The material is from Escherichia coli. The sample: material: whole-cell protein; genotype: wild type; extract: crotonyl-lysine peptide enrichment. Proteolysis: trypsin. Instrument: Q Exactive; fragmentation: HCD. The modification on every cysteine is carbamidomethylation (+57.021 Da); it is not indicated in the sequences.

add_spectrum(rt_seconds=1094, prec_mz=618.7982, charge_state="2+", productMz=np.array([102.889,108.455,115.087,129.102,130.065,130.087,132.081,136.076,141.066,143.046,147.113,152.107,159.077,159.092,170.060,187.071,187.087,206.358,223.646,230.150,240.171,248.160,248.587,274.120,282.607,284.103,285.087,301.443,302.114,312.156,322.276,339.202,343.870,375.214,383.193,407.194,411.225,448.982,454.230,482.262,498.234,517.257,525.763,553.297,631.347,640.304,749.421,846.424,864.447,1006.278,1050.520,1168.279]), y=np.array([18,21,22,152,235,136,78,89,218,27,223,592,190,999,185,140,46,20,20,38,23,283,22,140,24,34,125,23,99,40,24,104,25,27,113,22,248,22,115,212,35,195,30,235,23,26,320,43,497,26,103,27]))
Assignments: 147.113 y1 +K, 248.160 y2 +T, 411.225 y3 +Y, 482.262 y4 +A, 553.297 y5 +A, 749.421 y6 +K[Crotonyl], 375.214 y6++, 864.447 y7 +D, 1050.520 y8 +W, 525.763 y8++, 187.071 b2 +AD, 129.102 y1-H2O, 130.087 y1-NH3, 230.150 y2-H2O, 517.257 y8-NH3++, 159.077 a2, 274.120 internal-DW-CO, 302.114 internal-DW, 312.156 internal-DK[Crotonyl], 339.202 internal-K[Crotonyl]AA, 383.193 internal-DK[Crotonyl]A, 407.194 internal-AAYT, 454.230 internal-DK[Crotonyl]AA, 498.234 internal-WDK[Crotonyl], 136.076 immonium Y, 159.092 immonium W
Possible identities: {"ADWDK[Crotonyl]AAYTK": "confident"}
Mods: crotonylation on K5
Molecular formula: C57H81N13O18
Theoretical neutral mass: 1235.5823 Da
Error: -0.3 ppm
Backbone bonds with an ion: 8 of 9
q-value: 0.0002
Neutral mass: 1235.582 Da
Order not fixed by the main ion series: A1-D2